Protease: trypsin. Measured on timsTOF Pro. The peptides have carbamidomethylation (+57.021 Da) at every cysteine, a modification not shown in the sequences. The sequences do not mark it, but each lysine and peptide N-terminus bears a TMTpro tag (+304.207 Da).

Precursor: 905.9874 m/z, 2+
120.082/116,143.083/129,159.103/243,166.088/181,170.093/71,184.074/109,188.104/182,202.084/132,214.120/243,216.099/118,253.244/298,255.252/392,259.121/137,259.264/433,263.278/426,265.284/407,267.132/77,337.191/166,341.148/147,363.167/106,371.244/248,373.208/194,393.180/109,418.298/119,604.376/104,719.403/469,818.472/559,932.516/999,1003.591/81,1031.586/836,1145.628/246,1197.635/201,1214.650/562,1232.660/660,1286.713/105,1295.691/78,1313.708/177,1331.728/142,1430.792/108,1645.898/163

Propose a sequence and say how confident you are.
IWDVNVNSVVNTF (99%)

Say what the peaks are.
166.088 = y1, 267.132 = y2, 418.298 = b1, 604.376 = b2, 719.403 = b3, 818.472 = b4, 932.516 = b5, 1031.586 = b6, 1145.628 = b7, 1232.660 = b8, 1331.728 = b9, 1430.792 = b10, 1645.898 = b12, 363.167 = y3-H2O, 1214.650 = b8-H2O, 1313.708 = b9-H2O, 1003.591 = a6, 188.104 = internal NT-CO, 202.084 = internal NS, 214.120 = internal VN, 216.099 = internal NT, 120.082 = immonium F

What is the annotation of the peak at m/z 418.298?
That peak, m/z 418.298, is b1: the first residue (I), charge 1+.